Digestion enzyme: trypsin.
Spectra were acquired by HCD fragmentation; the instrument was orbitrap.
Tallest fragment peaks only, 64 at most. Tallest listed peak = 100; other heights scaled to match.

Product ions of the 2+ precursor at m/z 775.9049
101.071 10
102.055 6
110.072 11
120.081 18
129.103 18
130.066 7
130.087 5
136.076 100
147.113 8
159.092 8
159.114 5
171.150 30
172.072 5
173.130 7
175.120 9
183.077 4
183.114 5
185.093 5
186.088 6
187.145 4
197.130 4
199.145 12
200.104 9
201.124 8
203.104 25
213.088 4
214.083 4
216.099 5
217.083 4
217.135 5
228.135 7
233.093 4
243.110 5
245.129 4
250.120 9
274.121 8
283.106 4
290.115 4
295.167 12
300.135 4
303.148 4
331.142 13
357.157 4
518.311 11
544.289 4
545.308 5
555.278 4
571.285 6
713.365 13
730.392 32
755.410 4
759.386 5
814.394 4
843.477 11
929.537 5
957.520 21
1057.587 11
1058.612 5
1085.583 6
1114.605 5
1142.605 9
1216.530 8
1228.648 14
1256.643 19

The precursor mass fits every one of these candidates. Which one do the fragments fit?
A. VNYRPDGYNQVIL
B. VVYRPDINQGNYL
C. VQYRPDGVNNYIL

B (VVYRPDINQGNYL).

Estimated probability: 99%
Fragment matches: [(101.071, "imm Q"), (136.076, "imm Y"), (171.150, "a2+"), (172.072, "int GN"), (185.093, "int PD-CO"), (186.088, "int QG"), (199.145, "b2+"), (213.088, "int PD"), (228.135, "int IN"), (243.110, "int NQ"), (295.167, "y2+"), (300.135, "int NQG"), (518.311, "b4+"), (713.365, "b6-NH3+"), (730.392, "b6+"), (843.477, "b7+"), (957.520, "b8+"), (1057.587, "a9+"), (1085.583, "b9+"), (1114.605, "a10+"), (1142.605, "b10+"), (1228.648, "a11+"), (1256.643, "b11+")]